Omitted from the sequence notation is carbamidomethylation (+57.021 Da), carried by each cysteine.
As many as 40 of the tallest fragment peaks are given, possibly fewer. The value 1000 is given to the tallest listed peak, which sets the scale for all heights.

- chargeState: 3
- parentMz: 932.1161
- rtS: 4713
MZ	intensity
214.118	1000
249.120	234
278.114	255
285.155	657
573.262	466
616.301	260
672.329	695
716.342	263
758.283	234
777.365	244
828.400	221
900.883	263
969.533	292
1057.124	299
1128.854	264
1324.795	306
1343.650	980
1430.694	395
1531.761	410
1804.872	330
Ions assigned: 573.262 (y5+), 672.329 (y6+ +V), 1343.650 (y12+), 1430.694 (y13+ +S), 1804.872 (y16+ +LCT), 214.118 (b2+ +NV), 285.155 (b3+ +A), 278.114 (NY internal)
Likeliest peptide: NVAWLENYLCTSPCTSIIVSHDSK
Estimated probability: 0.90
Other candidates: none found
Modifications: only the fixed ones
Calculated monoisotopic mass: 2793.3102 Da
Error: +5.8 ppm
Bonds covered: 7 of 23
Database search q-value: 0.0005
Neutral mass: 2793.326 Da

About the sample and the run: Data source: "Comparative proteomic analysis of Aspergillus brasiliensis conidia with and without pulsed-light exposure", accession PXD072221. Sample organism: Aspergillus brasiliensis CBS 101740. Digestion protease: trypsin. The data come from Q Exactive HF.